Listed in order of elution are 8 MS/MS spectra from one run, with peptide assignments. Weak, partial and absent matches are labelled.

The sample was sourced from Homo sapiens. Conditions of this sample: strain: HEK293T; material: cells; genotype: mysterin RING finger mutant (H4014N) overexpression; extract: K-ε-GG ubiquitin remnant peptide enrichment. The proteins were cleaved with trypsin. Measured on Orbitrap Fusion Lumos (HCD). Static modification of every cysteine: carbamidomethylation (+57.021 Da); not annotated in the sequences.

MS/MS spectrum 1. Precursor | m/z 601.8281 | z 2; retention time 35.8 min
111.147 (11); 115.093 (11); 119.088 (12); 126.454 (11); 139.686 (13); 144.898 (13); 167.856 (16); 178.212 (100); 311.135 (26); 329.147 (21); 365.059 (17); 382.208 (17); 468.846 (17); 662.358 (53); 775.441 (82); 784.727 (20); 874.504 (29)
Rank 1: EAQVLGK(+114.04)TSR (90%)
Matched intensity: 45%
Bonds covered: 3 of 9
From protein: Rhotekin (RTKN, Q9BST9)
Fragment assignments:
* 662.358 = y5
* 775.441 = y6
* 874.504 = y7
* 329.147 = b3
* 311.135 = b3-18

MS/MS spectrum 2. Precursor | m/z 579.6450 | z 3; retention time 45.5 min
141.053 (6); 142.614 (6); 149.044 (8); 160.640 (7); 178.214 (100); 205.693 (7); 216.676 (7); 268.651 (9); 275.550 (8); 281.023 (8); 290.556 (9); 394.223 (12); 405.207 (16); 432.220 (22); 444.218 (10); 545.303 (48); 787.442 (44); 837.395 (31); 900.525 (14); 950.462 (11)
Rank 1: GAHHYTGLLK(+114.04)LQER (90%)
Matched intensity: 45%
Bonds covered: 4 of 13
From protein: Huntingtin (HTT, P42858)
Fragment assignments:
* 432.220 = y3
* 545.303 = y4
* 787.442 = y5
* 394.223 = y5^2
* 900.525 = y6
* 837.395 = b8

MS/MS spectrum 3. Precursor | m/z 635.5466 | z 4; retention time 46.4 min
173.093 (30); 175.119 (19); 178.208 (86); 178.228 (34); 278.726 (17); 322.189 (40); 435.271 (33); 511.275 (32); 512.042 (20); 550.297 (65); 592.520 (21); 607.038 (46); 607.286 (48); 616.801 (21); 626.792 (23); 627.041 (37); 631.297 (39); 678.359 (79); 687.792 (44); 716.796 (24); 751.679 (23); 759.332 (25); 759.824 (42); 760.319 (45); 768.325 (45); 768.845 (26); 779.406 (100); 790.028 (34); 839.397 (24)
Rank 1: TAADKDRGEEDADGSK(+114.04)TQDLFR (90%)
Matched intensity: 51%
Bonds covered: 9 of 21
From protein: Eukaryotic translation initiation factor 4 gamma 1 (EIF4G1, Q04637)
Fragment assignments:
* 175.119 = y1
* 322.189 = y2
* 435.271 = y3
* 550.297 = y4
* 678.359 = y5
* 779.406 = y6
* 511.275 = y7^2
* 173.093 = b2
* 687.792 = b13^2
* 759.824 = b15^2
* 631.297 = parent-17^4
* 760.319 = b15^2 13C

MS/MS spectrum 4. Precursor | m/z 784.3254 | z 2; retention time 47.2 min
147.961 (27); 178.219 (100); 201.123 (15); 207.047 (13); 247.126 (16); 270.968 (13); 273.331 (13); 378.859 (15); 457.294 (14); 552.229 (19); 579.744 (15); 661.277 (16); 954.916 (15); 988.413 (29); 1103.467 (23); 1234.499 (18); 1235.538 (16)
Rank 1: DKK(+114.04)DEEEDMSLD (50%); or DK(+114.04)KDEEEDMSLD (40%)
Localization is not certain.
From protein: Proteasomal ubiquitin receptor ADRM1 (ADRM1, Q16186)
Fragment assignments under the best match:
* 247.126 = y2
* 988.413 = b7
* 1103.467 = b8
* 552.229 = b8^2
* 1234.499 = b9
* 661.277 = b10^2

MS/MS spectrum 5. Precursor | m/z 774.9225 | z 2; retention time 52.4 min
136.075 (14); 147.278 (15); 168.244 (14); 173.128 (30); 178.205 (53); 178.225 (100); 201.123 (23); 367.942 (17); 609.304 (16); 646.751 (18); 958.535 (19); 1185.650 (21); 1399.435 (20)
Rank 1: TVYNLNDK(+114.04)QIVK (80%); or TVYNLNDKQIVK(+114.04) (10%)
Localization is not certain.
From protein: DNA ligase 3 (LIG3, P49916)
Fragment assignments under the best match:
* 958.535 = y7
* 1185.650 = y9
* 201.123 = b2
* 173.128 = a2
* 136.075 = Imm-Y

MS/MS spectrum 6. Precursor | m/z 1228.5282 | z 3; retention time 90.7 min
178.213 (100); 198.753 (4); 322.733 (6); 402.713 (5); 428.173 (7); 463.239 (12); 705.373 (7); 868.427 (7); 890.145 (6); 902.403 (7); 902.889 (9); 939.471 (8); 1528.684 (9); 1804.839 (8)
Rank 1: EGTSAVENLNEMQCMWFQTECAQAYK(+114.04)AMNK (60%); or other (40%)
Fragment assignments:
* 463.239 = y4
* 705.373 = y5
* 868.427 = y6
* 939.471 = y7
* 1528.684 = y12
* 902.403 = y14^2
* 428.173 = b5-18

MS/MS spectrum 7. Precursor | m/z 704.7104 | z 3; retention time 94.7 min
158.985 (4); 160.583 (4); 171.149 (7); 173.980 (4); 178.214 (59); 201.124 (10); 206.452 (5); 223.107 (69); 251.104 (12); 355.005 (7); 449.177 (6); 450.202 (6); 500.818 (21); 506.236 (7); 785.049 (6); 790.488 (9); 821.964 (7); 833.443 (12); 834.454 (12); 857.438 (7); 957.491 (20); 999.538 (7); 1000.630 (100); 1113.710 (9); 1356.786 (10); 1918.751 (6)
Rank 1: SYSSSLMDQIPIK(+114.04)FLIR (90%)
Matched intensity: 56%
Bonds covered: 5 of 16
From protein: Integrator complex subunit 2 (INTS2, Q9H0H0)
Fragment assignments:
* 790.488 = y5
* 1000.630 = y7
* 500.818 = y7^2
* 1113.710 = y8
* 1356.786 = y10
* 251.104 = b2
* 223.107 = a2
* 201.124 = SL internal

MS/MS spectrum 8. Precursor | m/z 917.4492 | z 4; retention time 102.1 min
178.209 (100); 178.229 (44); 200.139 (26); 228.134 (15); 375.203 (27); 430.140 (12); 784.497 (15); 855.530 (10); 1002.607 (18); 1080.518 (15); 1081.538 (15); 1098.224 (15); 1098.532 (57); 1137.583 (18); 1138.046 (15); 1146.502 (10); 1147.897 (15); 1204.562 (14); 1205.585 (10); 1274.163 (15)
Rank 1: NLFPCGDSMVCIIDDREDVWK(+114.04)FAPNLITVK (60%); or other (40%)
Fragment assignments:
* 784.497 = y7
* 855.530 = y8
* 1002.607 = y9
* 228.134 = b2
* 375.203 = b3
* 200.139 = a2
* 430.140 = PCGD internal